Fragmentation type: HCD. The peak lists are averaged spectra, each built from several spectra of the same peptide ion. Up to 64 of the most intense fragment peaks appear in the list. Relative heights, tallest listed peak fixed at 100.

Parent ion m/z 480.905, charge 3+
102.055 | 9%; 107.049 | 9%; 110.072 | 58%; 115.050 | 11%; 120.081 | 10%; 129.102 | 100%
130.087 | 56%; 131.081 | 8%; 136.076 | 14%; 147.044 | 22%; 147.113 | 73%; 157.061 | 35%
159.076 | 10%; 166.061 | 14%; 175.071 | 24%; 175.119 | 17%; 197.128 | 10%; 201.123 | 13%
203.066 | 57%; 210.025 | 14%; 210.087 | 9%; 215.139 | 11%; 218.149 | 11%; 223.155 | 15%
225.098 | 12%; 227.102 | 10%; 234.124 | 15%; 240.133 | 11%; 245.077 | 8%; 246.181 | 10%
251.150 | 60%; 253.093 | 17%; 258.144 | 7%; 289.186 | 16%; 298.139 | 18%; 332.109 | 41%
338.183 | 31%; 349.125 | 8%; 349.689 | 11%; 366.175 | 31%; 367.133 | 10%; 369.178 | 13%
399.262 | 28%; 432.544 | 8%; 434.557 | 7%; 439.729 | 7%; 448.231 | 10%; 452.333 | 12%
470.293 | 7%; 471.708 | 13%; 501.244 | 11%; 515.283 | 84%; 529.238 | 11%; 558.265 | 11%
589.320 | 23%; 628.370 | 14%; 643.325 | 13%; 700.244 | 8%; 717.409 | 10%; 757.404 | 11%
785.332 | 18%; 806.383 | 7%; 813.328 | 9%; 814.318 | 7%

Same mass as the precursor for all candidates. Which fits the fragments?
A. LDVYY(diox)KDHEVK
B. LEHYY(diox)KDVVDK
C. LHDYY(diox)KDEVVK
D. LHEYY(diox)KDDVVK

C, sequence LHDYY(diox)KDEVVK.

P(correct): 0.99
Marked peaks: 102.055 [imm E]; 110.072 [imm H]; 129.102 [y1-H2O]; 130.087 [y1-NH3]; 136.076 [imm Y]; 147.113 [y1]; 223.155 [a2]; 246.181 [y2]; 251.150 [b2]; 338.183 [a3]; 366.175 [b3]; 448.231 [y7-NH3++]; 501.244 [a4]; 529.238 [b4]; 589.320 [y5]; 717.409 [y6]